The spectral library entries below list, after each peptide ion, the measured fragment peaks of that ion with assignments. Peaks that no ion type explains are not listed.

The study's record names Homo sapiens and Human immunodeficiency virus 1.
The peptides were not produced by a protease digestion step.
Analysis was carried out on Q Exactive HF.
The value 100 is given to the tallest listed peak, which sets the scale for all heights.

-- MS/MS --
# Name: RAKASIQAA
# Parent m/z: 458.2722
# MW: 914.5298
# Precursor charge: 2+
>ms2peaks
84.045;12 <imm(Q-NH3)>
84.081;75 <imm(K-NH3)>
86.097;100 <imm(L/I)>
90.055;11 <y1>
101.071;18 <imm(Q)>
161.092;24 <y2>
271.140;13 <y3-H2O>
272.124;6 <y3-NH3>
289.150;7 <y3>
404.743;5 <b8-H2O++>
427.278;5 <b4>
514.310;5 <b5>
599.398;28 <a6>
627.393;17 <b6>
727.455;14 <a7>
737.440;8 <b7-H2O>
755.451;24 <b7>
798.493;21 <a8>
826.488;18 <b8>
915.531;96 <prec>
Estimated probability: 0.98

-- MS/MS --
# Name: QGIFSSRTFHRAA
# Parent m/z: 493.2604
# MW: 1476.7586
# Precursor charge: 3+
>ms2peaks
110.071;5 <imm(H)>
120.081;30 <imm(F)>
143.118;3 <int GI-CO>
168.077;7 <b2-H2O>
169.061;3 <b2-NH3>
171.112;3 <int GI>
186.087;3 <b2>
281.160;2 <b3-H2O>
282.144;3 <b3-NH3>
299.171;2 <b3>
454.251;4 <y4>
507.764;2 <y9-H2O++>
601.319;2 <y5>
702.366;4 <y6>
758.392;2 <b7-H2O>
858.466;2 <y7>
928.471;2 <y8-NH3>
945.498;17 <y8>
1015.503;4 <y9-NH3>
1032.530;71 <y9>
1161.571;7 <b10>
1179.599;100 <y10>
1292.682;29 <y11>
1299.666;3 <b11-H2O>
1349.703;23 <y12>
1388.714;12 <b12>
Estimated probability: 0.99

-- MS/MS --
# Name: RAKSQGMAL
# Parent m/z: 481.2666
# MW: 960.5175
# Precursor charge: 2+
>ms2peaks
84.045;2 <imm(Q-NH3)>
84.081;21 <imm(K-NH3)>
86.097;14 <imm(L/I)>
104.053;7 <imm(M)>
132.102;7 <y1>
203.139;17 <y2>
228.146;2 <b2>
260.107;2 <int GMA>
356.240;5 <b3>
371.195;3 <b7-H2O++>
406.714;8 <b8-H2O++>
443.272;2 <b4>
472.262;3 <prec-H2O++>
571.331;5 <b5>
611.325;2 <b6-NH3>
628.353;4 <b6>
731.398;3 <a7>
742.366;7 <b7-NH3>
759.393;16 <b7>
802.434;15 <a8>
813.400;5 <b8-NH3>
830.430;12 <b8>
961.524;100 <prec>
Estimated probability: 0.99

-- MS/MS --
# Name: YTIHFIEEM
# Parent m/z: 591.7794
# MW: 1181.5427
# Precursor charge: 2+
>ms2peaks
84.045;24 <imm(E-H2O)>
86.097;80 <imm(L/I)>
102.055;38 <imm(E)>
104.053;42 <imm(M)>
110.072;34 <imm(H)>
120.081;97 <imm(F)>
136.076;79 <imm(Y)>
150.058;100 <y1>
233.165;15 <int FI-CO>
237.124;13 <a2>
241.082;12 <int EE-H2O>
259.092;9 <int EE>
261.090;67 <y2-H2O>
261.160;12 <int FI>
265.118;7 <b2>
285.135;9 <int HF>
398.219;11 <int IHF>
487.266;7 <a4>
515.262;23 <b4>
527.261;9 <int HFIE>
634.334;13 <a5>
644.318;8 <b5-H2O>
662.330;38 <b5>
747.418;26 <a6>
757.403;9 <b6-H2O>
775.413;26 <b6>
886.444;8 <b7-H2O>
904.455;31 <b7>
1033.500;15 <b8>
Estimated probability: 0.99

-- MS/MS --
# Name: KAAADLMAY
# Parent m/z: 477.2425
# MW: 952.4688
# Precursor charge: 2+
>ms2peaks
84.081;42 <imm(K-NH3)>
86.097;85 <imm(L/I)>
104.053;28 <imm(M)>
136.076;50 <imm(Y)>
182.081;100 <y1>
187.071;10 <int AD>
200.139;5 <b2>
203.085;3 <int MA>
235.108;2 <y2-H2O>
253.118;34 <y2>
271.176;2 <b3>
300.156;2 <int ADL>
342.214;3 <b4>
371.192;3 <int AADL>
431.196;2 <int ADLM>
439.230;4 <b5-H2O>
457.241;5 <b5>
542.329;2 <a6>
552.314;2 <b6-H2O>
570.324;25 <b6>
673.369;2 <a7>
701.364;19 <b7>
772.401;9 <b8>
Estimated probability: 0.99